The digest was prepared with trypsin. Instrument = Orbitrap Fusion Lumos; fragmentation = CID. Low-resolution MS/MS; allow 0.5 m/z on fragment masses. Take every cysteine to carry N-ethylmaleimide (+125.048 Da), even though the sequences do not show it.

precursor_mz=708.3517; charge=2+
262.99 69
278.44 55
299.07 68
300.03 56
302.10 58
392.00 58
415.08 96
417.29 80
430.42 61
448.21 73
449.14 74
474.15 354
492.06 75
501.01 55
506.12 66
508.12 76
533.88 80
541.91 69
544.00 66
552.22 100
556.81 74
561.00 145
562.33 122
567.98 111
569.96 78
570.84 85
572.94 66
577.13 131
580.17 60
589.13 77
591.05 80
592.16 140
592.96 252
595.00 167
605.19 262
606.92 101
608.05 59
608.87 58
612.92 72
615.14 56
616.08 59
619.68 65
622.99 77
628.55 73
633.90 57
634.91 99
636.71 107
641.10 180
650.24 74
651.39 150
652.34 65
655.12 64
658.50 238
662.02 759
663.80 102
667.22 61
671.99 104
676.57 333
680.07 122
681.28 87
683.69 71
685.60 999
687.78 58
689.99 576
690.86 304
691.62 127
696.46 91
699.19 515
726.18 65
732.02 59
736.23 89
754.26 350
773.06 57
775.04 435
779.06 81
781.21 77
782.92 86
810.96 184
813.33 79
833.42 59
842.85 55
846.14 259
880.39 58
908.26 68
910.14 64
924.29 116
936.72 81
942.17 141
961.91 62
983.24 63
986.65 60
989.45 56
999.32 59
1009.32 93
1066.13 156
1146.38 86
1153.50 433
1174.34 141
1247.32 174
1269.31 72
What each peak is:
474.15,y4
605.19,y5
662.02,y6
775.04,y7
846.14,y8
1009.32,y9
1066.13,y10
1153.50,y11
577.13,y11^2
658.50,y12^2
262.99,b2
569.96,b5
641.10,b6
754.26,b7
810.96,b8
942.17,b9
999.32,b10
622.99,b6-H2O
736.23,b7-H2O
924.29,b9-H2O
726.18,a7
699.19,parent-H2O^2
Putative IDs:
* VYSGYALGMGIER (almost certain, 99%)
Modifications: none
Formula: C63H98N16O19S
Calculated mass: 1414.6915 Da
Precursor error: -1.9 ppm
Explained intensity: 38%
Cleavages seen: 10 of 12
Measured neutral mass: 1414.689 Da
Stretches of unproven order: I11-R13